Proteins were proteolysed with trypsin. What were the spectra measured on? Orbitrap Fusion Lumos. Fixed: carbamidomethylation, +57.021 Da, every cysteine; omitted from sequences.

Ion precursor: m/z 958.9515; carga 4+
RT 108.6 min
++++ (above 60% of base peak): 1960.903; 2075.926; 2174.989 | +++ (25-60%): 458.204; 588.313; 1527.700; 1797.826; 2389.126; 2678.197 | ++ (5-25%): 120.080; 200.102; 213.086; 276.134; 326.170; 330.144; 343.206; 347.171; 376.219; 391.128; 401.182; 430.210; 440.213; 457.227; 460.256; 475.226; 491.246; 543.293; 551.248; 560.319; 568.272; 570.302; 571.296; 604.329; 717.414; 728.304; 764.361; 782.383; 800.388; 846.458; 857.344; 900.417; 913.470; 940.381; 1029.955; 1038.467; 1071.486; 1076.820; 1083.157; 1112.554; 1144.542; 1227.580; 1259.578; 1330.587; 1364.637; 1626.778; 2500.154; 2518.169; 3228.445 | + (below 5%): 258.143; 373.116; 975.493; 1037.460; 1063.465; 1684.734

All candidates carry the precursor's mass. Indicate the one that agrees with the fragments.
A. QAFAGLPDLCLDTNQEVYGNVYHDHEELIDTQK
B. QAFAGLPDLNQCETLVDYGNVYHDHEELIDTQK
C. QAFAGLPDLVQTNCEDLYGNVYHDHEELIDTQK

Answer: B (QAFAGLPDLNQCETLVDYGNVYHDHEELIDTQK).

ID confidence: confident, 99%
Annotated peaks: 120.080 is imm(F), 200.102 is b2, 213.086 is internal-PD, 258.143 is y2-NH3, 276.134 is internal-FAG, 326.170 is internal-LPD, 330.144 is b3-NH3, 347.171 is b3, 373.116 is internal-CET-H2O, 376.219 is y3, 391.128 is internal-CET, 401.182 is b4-NH3, 440.213 is internal-PDLN, 458.204 is b5-NH3, 475.226 is b5, 491.246 is y4, 560.319 is a6, 568.272 is internal-PDLNQ, 570.302 is b6-H2O, 588.313 is b6, 604.329 is y5, 717.414 is y6, 728.304 is internal-PDLNQC, 764.361 is y12^2, 782.383 is b8-H2O, 800.388 is b8, 846.458 is y7, 913.470 is b9, 975.493 is y8, 1029.955 is y17-NH3^2, 1038.467 is y17^2, 1112.554 is y9, 1144.542 is y19^2, 1227.580 is y10, 1259.578 is y21^2, 1330.587 is y22-H2O^2, 1364.637 is y11, 1527.700 is y12, 1626.778 is y13, 1797.826 is y15, 1960.903 is y16, 2075.926 is y17, 2174.989 is y18, 2389.126 is y20, 2500.154 is y21-H2O, 2518.169 is y21, 2678.197 is y22, 3228.445 is y27-NH3